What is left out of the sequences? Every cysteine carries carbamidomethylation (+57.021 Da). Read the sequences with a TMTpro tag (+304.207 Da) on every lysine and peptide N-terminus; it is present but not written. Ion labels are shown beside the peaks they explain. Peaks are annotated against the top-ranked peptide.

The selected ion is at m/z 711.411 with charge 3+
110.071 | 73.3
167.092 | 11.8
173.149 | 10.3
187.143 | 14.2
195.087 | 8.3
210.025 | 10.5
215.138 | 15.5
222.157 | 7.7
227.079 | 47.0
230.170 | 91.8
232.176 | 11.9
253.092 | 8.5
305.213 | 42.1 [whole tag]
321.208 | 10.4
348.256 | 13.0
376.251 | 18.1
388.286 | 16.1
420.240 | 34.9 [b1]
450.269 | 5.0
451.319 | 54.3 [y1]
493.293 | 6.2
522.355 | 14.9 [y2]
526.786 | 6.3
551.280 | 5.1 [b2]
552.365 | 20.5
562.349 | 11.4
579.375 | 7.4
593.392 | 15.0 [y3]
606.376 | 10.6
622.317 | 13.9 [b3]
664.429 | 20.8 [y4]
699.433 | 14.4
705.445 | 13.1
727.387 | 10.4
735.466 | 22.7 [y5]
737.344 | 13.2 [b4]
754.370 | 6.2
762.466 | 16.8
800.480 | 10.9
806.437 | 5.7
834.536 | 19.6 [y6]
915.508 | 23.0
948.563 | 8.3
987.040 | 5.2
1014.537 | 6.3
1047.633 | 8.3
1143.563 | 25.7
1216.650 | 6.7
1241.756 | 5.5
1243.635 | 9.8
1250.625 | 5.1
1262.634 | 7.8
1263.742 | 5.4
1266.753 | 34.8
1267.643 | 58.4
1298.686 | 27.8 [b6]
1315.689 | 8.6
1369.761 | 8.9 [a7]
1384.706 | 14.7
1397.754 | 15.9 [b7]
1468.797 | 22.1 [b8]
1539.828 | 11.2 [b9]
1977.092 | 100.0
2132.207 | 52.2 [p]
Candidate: DMADKEVAAAAK
Assignment confidence: secure
Formula: C74[13C]21H161N17[15N]6O28S | Theoretical neutral mass: 2131.2129 Da | Intensity explained: 32% | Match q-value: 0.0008 | Precursor neutral mass: 2131.211 Da | Order not fixed by the main ion series: K5-E6

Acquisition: Protein digestion was performed with trypsin. Spectrometer: Orbitrap Exploris 480. These are deconvoluted peaks, so an ion of higher charge, the precursor included, can appear at its 1+ m/z.